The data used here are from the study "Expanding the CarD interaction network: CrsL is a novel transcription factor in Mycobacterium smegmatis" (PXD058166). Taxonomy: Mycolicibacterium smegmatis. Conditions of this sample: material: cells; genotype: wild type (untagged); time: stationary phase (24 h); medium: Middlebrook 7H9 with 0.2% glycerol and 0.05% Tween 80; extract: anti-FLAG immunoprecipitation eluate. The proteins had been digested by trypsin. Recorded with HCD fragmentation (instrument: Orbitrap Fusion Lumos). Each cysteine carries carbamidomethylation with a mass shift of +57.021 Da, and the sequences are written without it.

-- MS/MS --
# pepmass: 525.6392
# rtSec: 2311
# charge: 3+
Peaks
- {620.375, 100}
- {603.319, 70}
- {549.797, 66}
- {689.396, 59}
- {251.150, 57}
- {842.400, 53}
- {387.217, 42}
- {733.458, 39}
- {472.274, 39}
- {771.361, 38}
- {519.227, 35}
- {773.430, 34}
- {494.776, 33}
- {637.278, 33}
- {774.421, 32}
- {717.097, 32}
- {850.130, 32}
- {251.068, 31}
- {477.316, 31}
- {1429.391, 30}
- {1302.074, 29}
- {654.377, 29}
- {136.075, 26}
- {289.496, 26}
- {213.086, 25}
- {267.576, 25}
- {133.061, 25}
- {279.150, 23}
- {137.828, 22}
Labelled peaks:
603.32 y5
773.43 y7 +GL
387.22 y7^2+
549.80 y10^2+ +PDL
251.15 b2 +HL
477.32 b4 +II
689.40 b6 +PD
Proposed sequence: HLIIPDLGLDGQKR (prob. 90%)
PTMs: none | Molecular formula: C70H119N21O20 | Theoretical neutral mass: 1573.8940 Da | Backbone bonds with an ion: 5 of 13